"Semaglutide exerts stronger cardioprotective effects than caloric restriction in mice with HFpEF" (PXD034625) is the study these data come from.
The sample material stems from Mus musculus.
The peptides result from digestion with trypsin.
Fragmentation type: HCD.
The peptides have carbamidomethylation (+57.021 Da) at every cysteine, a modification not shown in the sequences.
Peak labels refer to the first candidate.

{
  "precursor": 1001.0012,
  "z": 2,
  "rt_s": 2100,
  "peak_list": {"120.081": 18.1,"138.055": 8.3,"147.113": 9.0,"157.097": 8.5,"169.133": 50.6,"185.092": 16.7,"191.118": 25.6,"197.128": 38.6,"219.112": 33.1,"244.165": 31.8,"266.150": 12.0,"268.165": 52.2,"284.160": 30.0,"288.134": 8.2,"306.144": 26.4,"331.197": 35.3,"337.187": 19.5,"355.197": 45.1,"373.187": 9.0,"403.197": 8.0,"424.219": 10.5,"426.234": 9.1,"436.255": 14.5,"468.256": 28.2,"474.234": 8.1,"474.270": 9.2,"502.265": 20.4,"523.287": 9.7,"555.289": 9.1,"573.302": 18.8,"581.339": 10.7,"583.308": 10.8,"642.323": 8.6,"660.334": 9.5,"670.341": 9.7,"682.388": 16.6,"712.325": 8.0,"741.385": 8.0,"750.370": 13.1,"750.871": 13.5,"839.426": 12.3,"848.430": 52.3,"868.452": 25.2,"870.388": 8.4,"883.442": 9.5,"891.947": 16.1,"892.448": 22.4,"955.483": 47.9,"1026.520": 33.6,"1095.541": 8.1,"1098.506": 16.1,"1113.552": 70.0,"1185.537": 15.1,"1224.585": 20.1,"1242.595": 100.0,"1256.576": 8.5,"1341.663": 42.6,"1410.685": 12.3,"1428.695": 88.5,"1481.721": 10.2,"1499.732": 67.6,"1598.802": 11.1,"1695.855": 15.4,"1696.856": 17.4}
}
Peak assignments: 147.113 (y1 +K); 244.165 (y2 +P); 331.197 (y3 +S); 468.256 (y4 +H); 581.339 (y5 +L); 682.388 (y6 +T); 868.452 (y8 +GE); 955.483 (y9 +S); 1026.520 (y10 +A); 1113.552 (y11 +S); 1242.595 (y12 +E); 1341.663 (y13 +V); 1428.695 (y14 +S); 1499.732 (y15 +A); 750.370 (y15²⁺); 1598.802 (y16 +V); 1695.855 (y17 +P); 848.430 (y17²⁺); 891.947 (y18²⁺ +S); 219.112 (b2 +AF); 306.144 (b3 +S); 403.197 (b4 +P); 502.265 (b5 +V); 573.302 (b6 +A); 660.334 (b7 +S); 1095.541 (y11-H2O); 1224.585 (y12-H2O); 1410.685 (y14-H2O); 1481.721 (y15-H2O); 839.426 (y17-H2O²⁺); 288.134 (b3-H2O); 555.289 (b6-H2O); 642.323 (b7-H2O); 191.118 (a2); 474.270 (a5); 157.097 (internal SP-CO); 169.133 (internal PV-CO); 185.092 (internal SP); 197.128 (internal PV); 266.150 (internal SPV-H2O); 268.165 (internal PVA); 284.160 (internal SPV); 355.197 (internal SPVA); 583.308 (internal PVASVE); 120.081 (imm. F); 750.871 (y15²⁺+i); 892.448 (y18²⁺+i); 1696.856 (y17+i)
Candidates, best first:
1. AFSPVASVESASGETLHSPK 99%
PTMs: none; Formula: C87H137N23O31; Calculated mass: 1999.9851 Da; Organism: Mus musculus; Residues whose order the peaks leave open: A1-F2, G13-E14